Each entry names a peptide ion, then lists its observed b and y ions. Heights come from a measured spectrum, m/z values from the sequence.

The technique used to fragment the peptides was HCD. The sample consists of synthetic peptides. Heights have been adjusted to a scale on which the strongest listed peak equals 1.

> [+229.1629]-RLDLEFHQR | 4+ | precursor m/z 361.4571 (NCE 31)
175.119; 0.18 [y1]
193.639; 0.05 [b1^2]
220.622; 0.29 [y3^2]
250.181; 0.01 [b2^2]
294.156; 0.11 [y4^2]
303.178; 0.54 [y2]
307.695; 1.00 [b3^2]
358.677; 0.01 [y5^2]
364.237; 0.17 [b4^2]
380.884; 0.02 [b7^3]
428.758; 0.75 [b5^2]
440.236; 0.30 [y3]
472.733; 0.02 [y7^2]
502.292; 0.17 [b6^2]
570.822; 0.01 [b7^2]
587.305; 0.10 [y4]
614.382; 0.03 [b3]
716.347; 0.05 [y5]
727.466; 0.02 [b4]
856.509; 0.12 [b5]
1003.577; 0.01 [b6]

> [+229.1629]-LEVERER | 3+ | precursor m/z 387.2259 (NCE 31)
175.119; 0.50 [y1]
230.635; 0.31 [y3^2]
295.156; 0.06 [y4^2]
304.162; 0.21 [y2]
343.254; 0.48 [b1]
344.690; 0.64 [y5^2]
409.212; 0.20 [y6^2]
428.758; 0.14 [b5^2]
472.297; 1.00 [b2]
493.279; 0.19 [b6^2]
571.365; 0.24 [b3]
700.408; 0.07 [b4]

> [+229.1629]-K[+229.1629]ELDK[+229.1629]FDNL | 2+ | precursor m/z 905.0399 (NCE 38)
472.794; 0.08 [b4^2]
587.428; 0.20 [b1]
651.423; 0.17 [b5^2]
716.471; 0.18 [b2]
724.958; 0.11 [b6^2]
782.471; 1.00 [b7^2]
829.555; 0.08 [b3]
839.493; 0.22 [b8^2]
865.498; 0.35 [y5]
944.582; 0.65 [b4]
980.525; 0.06 [y6]
1093.609; 0.06 [y7]
1222.652; 0.06 [y8]

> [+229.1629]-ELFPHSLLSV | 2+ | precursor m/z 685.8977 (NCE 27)
205.118; 0.02 [y2]
318.202; 0.03 [y3]
359.213; 0.01 [b1]
427.242; 0.13 [b5^2]
431.286; 0.01 [y4]
470.758; 0.49 [b6^2]
472.297; 0.02 [b2]
527.300; 0.72 [b7^2]
583.842; 1.00 [b8^2]
619.365; 0.13 [b3]
627.358; 0.58 [b9^2]
655.377; 0.01 [y6]
716.418; 0.01 [b4]
752.430; 0.05 [y7]
853.477; 0.08 [b5]
940.509; 0.03 [b6]
1053.593; 0.01 [b7]

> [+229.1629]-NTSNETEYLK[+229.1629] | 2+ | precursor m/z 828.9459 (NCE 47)
344.213; 1.00 [b1]
376.276; 0.80 [y1]
445.261; 0.44 [b2]
489.360; 0.34 [y2]
532.293; 0.27 [b3]
646.336; 0.43 [b4]
652.423; 0.18 [y3]
775.378; 0.45 [b5]
781.466; 0.09 [y4]
876.426; 0.25 [b6]
882.513; 0.08 [y5]
1005.469; 0.18 [b7]
1168.532; 0.07 [b8]

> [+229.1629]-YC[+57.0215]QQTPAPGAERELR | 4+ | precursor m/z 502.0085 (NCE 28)
175.119; 0.05 [y1]
288.203; 0.05 [y2]
365.868; 0.06 [y10^3]
399.551; 0.01 [y11^3]
464.254; 0.13 [y8^2]
499.773; 0.04 [y9^2]
548.299; 1.00 [y10^2]
553.264; 0.26 [b2]
598.823; 0.40 [y11^2]
662.852; 0.19 [y12^2]
681.323; 0.08 [b3]
726.881; 0.09 [y13^2]
809.381; 0.02 [b4]

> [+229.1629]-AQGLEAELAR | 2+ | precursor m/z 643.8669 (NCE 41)
175.119; 1.00 [y1]
246.156; 0.13 [y2]
301.207; 0.44 [b1]
359.240; 0.43 [y3]
429.266; 0.27 [b2]
486.287; 0.44 [b3]
488.283; 0.06 [y4]
559.320; 0.41 [y5]
599.371; 0.41 [b4]
688.362; 0.08 [y6]
728.414; 0.69 [b5]
799.451; 0.42 [b6]
801.446; 0.05 [y7]
858.468; 0.19 [y8]
928.494; 0.50 [b7]
986.527; 0.12 [y9]
1041.578; 0.06 [b8]